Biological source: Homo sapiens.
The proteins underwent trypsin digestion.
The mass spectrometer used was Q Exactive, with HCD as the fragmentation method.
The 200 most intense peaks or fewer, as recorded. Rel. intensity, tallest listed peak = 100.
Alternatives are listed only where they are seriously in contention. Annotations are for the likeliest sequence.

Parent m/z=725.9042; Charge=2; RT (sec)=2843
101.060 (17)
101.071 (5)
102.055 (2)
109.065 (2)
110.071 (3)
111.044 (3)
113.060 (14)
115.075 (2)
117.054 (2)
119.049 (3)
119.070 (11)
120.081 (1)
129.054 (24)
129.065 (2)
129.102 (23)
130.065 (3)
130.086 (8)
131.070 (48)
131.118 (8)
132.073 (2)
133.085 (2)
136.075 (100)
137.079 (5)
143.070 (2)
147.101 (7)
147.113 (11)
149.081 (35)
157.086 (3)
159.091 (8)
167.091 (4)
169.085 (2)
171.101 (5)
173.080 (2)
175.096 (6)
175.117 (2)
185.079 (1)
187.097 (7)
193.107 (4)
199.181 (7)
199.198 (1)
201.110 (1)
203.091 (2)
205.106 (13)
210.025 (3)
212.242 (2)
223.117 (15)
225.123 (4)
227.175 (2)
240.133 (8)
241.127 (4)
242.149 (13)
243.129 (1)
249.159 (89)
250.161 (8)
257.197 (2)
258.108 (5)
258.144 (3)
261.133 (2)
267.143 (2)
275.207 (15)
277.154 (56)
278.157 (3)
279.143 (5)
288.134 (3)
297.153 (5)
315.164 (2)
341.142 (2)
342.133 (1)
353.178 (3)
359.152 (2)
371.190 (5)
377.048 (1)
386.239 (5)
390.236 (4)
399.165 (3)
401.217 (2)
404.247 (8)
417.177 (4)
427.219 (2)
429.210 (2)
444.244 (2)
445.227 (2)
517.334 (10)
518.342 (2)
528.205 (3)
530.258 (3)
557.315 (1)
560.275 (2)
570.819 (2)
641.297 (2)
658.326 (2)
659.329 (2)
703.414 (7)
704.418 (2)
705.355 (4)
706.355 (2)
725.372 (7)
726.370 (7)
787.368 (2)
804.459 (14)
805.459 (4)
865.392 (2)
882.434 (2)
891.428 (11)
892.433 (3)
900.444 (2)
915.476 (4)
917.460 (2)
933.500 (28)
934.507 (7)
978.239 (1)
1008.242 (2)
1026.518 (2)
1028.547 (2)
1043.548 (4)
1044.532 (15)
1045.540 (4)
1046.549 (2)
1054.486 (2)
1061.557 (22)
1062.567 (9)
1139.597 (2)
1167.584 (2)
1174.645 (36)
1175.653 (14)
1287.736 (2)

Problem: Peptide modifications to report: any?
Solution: None to report.

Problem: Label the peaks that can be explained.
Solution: 136.075 [Imm-Y], 249.159 [a2], 277.154 [b2], 1174.645 [y9], 933.500 [y7], 129.102 [y1-H2O], 1061.557 [y8], 1044.532 [y8-NH3], 275.207 [y2], 1175.653 [y9 isotope], 804.459 [y6], 242.149 [internal LQ], 147.113 [y1], 517.334 [y4], 1062.567 [y8 isotope], 250.161 [a2 isotope], 130.086 [y1-NH3], 159.091 [Imm-W], 240.133 [internal EK-H2O], 404.247 [y3], 934.507 [y7 isotope], 199.181 [internal LL-CO], 703.414 [y5], 371.190 [internal LQE], 101.071 [Imm-Q], 386.239 [y3-H2O], 137.079 [Imm-Y isotope], 258.108 [internal QE], 390.236 [b3], 1043.548 [y8-H2O], 805.459 [y6 isotope], 417.177 [internal ETW], 1045.540 [y8-NH3 isotope], 278.157 [b2 isotope], 399.165 [internal ETW-H2O], 288.134 [internal TW], 530.258 [internal ETWL], 258.144 [internal EK], 429.210 [internal WLE], 1287.736 [y10], 257.197 [y2-H2O], 227.175 [internal LL], 359.152 [internal QET], 341.142 [internal QET-H2O], 102.055 [Imm-E], 401.217 [internal TWL], 704.418 [y5 isotope], 1046.549 [y8-NH3 2nd isotope], 518.342 [y4 isotope]

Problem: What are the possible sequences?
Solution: YLLQETWLEKK (confidence 99%)

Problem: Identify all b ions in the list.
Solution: b2 and b3.

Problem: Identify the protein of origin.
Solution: ERO1-like protein alpha (ERO1A, Q96HE7), residues 266 to 276.

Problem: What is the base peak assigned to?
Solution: m/z: 136.075 | Ion: Imm-Y | Description: the immonium ion of tyrosine